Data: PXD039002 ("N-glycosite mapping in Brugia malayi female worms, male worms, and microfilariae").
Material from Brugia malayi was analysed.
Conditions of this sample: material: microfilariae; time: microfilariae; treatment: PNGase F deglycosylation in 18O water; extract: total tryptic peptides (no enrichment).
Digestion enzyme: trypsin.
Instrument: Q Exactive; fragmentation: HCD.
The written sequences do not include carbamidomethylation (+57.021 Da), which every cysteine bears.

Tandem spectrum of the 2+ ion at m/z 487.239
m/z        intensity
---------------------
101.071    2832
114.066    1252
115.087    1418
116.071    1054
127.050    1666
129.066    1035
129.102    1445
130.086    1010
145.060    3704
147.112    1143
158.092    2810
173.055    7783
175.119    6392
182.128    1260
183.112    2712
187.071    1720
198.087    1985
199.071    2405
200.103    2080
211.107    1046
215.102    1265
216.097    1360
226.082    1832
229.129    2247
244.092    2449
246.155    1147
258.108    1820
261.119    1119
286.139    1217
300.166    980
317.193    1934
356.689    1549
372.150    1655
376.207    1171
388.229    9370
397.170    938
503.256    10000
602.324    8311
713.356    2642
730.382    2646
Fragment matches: 175.119 -> y1+ +R; 246.155 -> y2+ +A; 317.193 -> y3+ +A; 388.229 -> y4+ +A; 503.256 -> y5+ +D; 602.324 -> y6+ +V; 730.382 -> y7+ +Q; 173.055 -> b2+ +N[Deamidated]G; 244.092 -> b3+ +A; 372.150 -> b4+ +Q; 158.092 -> y1-NH3+; 229.129 -> y2-NH3+; 300.166 -> y3-NH3+; 713.356 -> y7-NH3+; 356.689 -> y7-H2O++; 226.082 -> b3-H2O+; 145.060 -> a2+; 216.097 -> a3+; 129.066 -> internal GA; 187.071 -> internal DA; 200.103 -> internal AQ; 215.102 -> internal VD; 258.108 -> internal DAA; 286.139 -> internal VDA; 101.071 -> Imm-Q
Top hit: N[Deamidated]GAQVDAAAR
Conf.: high
Formula: C38H64N14O16
Calculated monoisotopic mass: 972.4625 Da
Intensity explained: 79%
Backbone bonds with an ion: 8 of 9